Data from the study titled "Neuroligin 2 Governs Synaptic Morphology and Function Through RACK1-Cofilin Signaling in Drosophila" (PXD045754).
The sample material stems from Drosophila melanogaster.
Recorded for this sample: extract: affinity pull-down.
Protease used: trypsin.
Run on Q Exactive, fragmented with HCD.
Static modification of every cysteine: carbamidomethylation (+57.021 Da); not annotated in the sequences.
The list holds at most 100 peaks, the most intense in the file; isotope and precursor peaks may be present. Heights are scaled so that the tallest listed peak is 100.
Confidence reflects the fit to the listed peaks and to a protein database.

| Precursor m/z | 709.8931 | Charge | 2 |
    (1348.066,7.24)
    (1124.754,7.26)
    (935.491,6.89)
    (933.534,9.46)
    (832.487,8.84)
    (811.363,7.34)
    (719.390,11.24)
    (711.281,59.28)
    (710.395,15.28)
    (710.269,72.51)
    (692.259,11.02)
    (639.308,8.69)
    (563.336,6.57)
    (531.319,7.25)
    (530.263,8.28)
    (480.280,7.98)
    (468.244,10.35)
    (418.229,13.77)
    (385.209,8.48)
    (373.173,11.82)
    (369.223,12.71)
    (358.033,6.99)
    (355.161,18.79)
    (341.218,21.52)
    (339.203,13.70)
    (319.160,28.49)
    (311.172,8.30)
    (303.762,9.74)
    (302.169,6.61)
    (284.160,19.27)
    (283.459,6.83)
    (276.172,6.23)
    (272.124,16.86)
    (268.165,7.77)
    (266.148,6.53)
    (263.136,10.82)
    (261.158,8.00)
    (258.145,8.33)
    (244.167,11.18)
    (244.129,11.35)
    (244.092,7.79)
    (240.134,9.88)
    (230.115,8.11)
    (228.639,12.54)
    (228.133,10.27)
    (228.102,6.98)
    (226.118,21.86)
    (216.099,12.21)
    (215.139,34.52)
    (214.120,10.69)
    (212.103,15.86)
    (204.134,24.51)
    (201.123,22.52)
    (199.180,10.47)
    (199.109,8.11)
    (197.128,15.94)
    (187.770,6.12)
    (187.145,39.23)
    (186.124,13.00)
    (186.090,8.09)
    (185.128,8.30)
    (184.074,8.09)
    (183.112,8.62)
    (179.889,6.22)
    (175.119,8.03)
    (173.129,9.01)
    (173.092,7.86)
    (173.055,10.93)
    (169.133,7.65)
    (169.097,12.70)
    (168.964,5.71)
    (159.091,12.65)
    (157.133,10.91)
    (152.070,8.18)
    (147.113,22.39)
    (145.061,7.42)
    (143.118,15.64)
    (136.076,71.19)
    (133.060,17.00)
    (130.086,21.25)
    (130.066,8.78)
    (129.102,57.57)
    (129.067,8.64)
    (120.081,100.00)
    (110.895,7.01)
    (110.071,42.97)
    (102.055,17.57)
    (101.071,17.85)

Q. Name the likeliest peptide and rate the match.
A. DGVTLTLSTLVDGK, probability 0.99

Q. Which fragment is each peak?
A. [(129.102, "y1-H2O"), (130.086, "y1-NH3"), (145.061, "a2"), (147.113, "y1"), (173.055, "b2"), (186.124, "y2-H2O"), (204.134, "y2"), (244.129, "a3"), (272.124, "b3"), (319.160, "y3"), (355.161, "b4-H2O"), (373.173, "b4"), (418.229, "y4"), (468.244, "b5-H2O"), (531.319, "y5"), (719.390, "y7"), (832.487, "y8"), (933.534, "y9")]

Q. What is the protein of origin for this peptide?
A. Voltage-dependent anion-selective channel (porin, Q94920), residues 252 to 265.

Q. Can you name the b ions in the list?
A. b2, b3 and b4.

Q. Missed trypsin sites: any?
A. The peptide contains none.

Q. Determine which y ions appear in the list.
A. y1, y2, y3, y4, y5, y7, y8 and y9.